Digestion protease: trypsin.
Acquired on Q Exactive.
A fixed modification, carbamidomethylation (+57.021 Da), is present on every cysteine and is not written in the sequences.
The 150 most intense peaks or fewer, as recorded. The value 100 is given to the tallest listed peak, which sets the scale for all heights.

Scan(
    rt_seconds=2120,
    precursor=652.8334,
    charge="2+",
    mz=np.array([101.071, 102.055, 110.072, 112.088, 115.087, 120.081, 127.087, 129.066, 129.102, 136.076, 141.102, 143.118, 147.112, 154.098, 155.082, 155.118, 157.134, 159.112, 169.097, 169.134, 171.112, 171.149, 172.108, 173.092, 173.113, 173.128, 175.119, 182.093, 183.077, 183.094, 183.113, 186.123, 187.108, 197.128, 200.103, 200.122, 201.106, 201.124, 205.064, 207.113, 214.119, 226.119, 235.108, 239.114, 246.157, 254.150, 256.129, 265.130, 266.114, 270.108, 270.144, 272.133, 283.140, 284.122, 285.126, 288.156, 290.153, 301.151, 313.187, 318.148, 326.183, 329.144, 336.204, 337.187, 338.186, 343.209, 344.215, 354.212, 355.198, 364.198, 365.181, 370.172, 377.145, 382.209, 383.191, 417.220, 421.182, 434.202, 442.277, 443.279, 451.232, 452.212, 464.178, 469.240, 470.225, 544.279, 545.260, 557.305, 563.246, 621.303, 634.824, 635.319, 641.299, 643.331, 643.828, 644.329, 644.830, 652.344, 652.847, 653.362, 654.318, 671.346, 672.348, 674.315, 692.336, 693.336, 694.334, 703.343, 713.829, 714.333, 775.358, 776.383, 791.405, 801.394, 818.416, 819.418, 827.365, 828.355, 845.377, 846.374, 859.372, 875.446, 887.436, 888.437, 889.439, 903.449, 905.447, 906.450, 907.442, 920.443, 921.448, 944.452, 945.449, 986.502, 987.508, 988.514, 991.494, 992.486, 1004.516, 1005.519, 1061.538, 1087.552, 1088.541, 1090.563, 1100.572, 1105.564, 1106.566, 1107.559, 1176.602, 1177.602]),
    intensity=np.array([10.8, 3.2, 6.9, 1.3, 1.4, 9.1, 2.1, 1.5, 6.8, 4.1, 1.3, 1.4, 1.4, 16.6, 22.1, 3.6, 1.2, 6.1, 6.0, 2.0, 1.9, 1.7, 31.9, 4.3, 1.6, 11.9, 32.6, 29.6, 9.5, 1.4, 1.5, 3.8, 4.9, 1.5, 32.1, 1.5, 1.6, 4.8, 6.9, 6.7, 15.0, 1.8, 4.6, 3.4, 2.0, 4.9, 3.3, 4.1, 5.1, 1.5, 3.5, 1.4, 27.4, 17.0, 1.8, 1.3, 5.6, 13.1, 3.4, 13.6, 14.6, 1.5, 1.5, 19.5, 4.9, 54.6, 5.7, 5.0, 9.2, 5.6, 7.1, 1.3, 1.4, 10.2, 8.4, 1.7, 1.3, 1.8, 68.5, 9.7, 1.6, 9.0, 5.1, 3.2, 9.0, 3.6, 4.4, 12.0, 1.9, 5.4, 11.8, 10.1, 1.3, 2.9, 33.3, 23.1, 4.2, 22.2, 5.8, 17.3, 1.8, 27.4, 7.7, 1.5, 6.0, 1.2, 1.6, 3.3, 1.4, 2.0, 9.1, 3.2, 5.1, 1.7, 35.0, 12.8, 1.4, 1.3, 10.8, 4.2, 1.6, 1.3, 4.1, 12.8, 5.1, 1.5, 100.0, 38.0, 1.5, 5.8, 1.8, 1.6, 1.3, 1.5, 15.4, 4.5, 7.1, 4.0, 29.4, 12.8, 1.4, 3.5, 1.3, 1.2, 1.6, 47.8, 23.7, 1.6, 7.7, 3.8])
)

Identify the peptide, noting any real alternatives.
QATVSFNDVPAR
Reliability: secure, 99%

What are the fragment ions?
101.071,a1
112.088,imm R-NH3
120.081,imm F
141.102,int PA-CO
155.082,int AT-H2O
159.112,int VS-CO
169.097,int PA
169.134,int VP-CO
172.108,a2
173.092,int AT
173.113,a2 isotope
173.128,int TV-CO
175.119,y1
182.093,b2-H2O
183.077,b2-NH3
183.094,b2-H2O isotope
183.113,int TV-H2O
187.108,int VS
197.128,int VP
200.103,b2
201.106,b2 isotope
201.124,int TV
207.113,int SF-CO
235.108,int SF
246.157,y2
270.144,int TVS-H2O
283.140,b3-H2O
284.122,b3-NH3
285.126,b3-NH3 isotope
288.156,int TVS
301.151,b3
326.183,y3-NH3
329.144,int NDV
343.209,y3
344.215,y3 isotope
377.145,int FND
382.209,b4-H2O
383.191,b4-NH3
442.277,y4
443.279,y4 isotope
464.178,int SFND
469.240,b5-H2O
470.225,b5-NH3
544.279,y10-H2O++
557.305,y5
643.828,precursor-H2O++
644.329,precursor-H2O++ isotope
644.830,precursor-H2O++ 2nd isotope
671.346,y6
672.348,y6 isotope
801.394,y7-NH3
818.416,y7
819.418,y7 isotope
845.377,b8-H2O
846.374,b8-H2O isotope
887.436,y8-H2O
905.447,y8
906.450,y8 isotope
944.452,b9-H2O
945.449,b9-H2O isotope
986.502,y9-H2O
1004.516,y9
1005.519,y9 isotope
1087.552,y10-H2O
1088.541,y10-NH3
1105.564,y10
1106.566,y10 isotope
1107.559,y10 2nd isotope
1176.602,y11
1177.602,y11 isotope

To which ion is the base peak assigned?
The m/z 905.447 peak is y8, meaning the last 8 residues (SFNDVPAR), charge 1+.

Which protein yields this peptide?
Acyl-CoA dehydrogenase (FRAAL0379, Q0RTP3), residues 253 to 264.

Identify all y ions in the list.
y1, y2, y3, y4, y5, y6, y7, y8, y9, y10 and y11.